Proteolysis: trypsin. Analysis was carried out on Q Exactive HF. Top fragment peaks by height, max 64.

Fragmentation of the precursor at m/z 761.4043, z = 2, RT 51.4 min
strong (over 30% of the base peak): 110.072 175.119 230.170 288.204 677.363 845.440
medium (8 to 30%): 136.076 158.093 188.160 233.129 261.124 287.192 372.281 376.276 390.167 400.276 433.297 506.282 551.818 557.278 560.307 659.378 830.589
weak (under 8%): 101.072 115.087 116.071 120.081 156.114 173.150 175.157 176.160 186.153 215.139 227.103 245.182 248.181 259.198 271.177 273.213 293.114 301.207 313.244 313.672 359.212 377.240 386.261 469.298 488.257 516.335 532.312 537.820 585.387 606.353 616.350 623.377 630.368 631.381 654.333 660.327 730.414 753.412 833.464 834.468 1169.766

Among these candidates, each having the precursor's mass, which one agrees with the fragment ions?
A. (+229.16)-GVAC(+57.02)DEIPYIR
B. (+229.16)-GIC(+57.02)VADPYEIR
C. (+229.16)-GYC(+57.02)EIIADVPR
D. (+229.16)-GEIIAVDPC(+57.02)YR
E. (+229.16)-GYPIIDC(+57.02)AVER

B - (+229.16)-GIC(+57.02)VADPYEIR.

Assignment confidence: 99%
Interpreted peaks: whole tag 230.17, y5 677.36, y2 288.20, y1 175.12, b6 845.44, b1 287.19, internal-PYE 390.17, b3 560.31, internal-PY-CO 233.13, b2 400.28, a2 372.28, internal-PY 261.12, y1-NH3 158.09, b4 659.38, Y immonium 136.08, a4 631.38, b5 730.41, a3 532.31, y2-NH3 271.18, a1 259.20, internal-YE 293.11